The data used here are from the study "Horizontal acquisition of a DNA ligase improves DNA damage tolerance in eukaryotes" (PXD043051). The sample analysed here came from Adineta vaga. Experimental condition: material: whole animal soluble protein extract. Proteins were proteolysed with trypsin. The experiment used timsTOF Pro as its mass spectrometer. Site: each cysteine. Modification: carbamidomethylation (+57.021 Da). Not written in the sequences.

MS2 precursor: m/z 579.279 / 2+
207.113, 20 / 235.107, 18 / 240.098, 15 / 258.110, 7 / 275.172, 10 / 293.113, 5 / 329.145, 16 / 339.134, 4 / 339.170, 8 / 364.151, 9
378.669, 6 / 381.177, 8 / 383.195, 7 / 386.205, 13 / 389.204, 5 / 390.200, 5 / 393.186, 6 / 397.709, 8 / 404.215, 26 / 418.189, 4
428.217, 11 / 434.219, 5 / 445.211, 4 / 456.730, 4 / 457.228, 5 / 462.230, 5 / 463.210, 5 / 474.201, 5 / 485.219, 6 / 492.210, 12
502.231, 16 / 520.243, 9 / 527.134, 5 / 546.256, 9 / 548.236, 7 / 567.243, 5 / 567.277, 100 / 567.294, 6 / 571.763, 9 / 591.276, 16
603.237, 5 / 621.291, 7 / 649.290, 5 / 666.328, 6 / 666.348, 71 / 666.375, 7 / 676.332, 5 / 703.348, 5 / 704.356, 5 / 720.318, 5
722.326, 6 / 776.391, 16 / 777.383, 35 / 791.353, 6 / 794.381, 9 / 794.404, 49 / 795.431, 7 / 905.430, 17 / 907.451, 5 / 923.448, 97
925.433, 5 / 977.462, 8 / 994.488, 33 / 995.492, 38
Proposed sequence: YAEQVYEAGK (very high)
Modifications: none
Monoisotopic mass: 1156.5401 Da
Intensity explained: 75%
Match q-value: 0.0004
Neutral mass: 1156.543 Da
Order not shown by the fragments: A8-K10
Explained peaks:
ion	m/z
y(3)	275.172
y(4)	404.215
y(5)	567.277
y(6)	666.348
y(7)	794.404
y(7)++	397.709
y(8)	923.448
y(8)++	462.230
y(9)	994.488
b(2)	235.107
b(3)	364.151
b(4)	492.210
b(5)	591.276
y(4)-H2O	386.205
y(7)-H2O	776.391
y(7)-NH3	777.383
y(8)-H2O	905.430
y(9)-NH3	977.462
b(4)-H2O	474.201
a(2)	207.113
internal-EQ-H2O	240.098
internal-EQ	258.110
internal-YE	293.113
internal-AEQ	329.145
internal-AEQV	428.217
internal-EQVY	520.243
y(9) isotope	995.492